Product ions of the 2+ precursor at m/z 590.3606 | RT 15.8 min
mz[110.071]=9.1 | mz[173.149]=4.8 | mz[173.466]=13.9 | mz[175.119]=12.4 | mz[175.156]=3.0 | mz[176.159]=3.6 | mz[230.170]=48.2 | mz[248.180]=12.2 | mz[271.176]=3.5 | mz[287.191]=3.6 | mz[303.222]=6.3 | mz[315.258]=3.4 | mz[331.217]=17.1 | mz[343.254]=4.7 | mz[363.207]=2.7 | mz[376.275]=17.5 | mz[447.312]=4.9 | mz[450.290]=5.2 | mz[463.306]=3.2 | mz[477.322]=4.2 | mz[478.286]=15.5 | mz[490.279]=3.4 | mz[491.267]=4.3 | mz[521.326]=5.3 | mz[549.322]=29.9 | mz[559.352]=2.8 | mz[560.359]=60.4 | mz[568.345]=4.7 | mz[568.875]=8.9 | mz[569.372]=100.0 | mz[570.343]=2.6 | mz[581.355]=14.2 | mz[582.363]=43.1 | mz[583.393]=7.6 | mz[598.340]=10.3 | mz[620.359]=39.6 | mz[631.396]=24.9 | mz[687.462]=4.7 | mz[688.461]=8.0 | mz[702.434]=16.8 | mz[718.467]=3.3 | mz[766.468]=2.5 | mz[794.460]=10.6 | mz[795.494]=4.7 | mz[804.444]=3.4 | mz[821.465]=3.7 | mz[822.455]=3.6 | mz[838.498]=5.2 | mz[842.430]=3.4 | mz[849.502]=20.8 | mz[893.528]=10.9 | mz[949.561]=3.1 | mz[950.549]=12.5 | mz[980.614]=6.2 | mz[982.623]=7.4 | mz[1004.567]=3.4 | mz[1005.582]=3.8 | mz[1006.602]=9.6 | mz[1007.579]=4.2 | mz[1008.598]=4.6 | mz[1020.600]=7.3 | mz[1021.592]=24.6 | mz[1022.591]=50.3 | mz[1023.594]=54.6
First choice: [+229.1629]-TFAAPSK[+229.1629]
Assignment confidence: 99%
Other possibilities: none
Mods: a TMT 6/10/11-plex tag on the N-terminus and a TMT 6/10/11-plex tag on K7
Precursor error: +0.1 ppm
Intensity explained: 38%
Source protein: Putative ras guanyl-nucleotide exchange factor (CTHT_0002130, G0RZ91)
Protein positions: 610-616
Species: Chaetomium thermophilum
Observed mass: 1178.707 Da
Order not fixed by the main ion series: none
Annotation: 230.170: intact tag, 303.222: a1, 331.217: b1, 376.275: y1, 450.290: a2, 463.306: y2, 478.286: b2, 521.326: a3, 549.322: b3, 560.359: y3, 581.355: p-H2O^2, 620.359: b4, 631.396: y4, 702.434: y5, 804.444: b6, 849.502: y6

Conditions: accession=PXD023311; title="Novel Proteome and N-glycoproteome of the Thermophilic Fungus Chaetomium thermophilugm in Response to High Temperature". The analysed material came from Thermochaetoides thermophila. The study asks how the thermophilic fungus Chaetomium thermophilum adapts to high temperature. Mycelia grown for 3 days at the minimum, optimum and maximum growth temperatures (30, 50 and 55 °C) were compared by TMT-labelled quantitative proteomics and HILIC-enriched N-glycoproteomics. Sample conditions: strain: CGMCC 3.17990; material: mycelium; medium: CCM medium; time: 3 days growth; temperature: 30, 50 and 55 °C mixed in one TMT set; fraction: 2. Digestion: trypsin. Instrument and fragmentation method: Q Exactive Plus, HCD.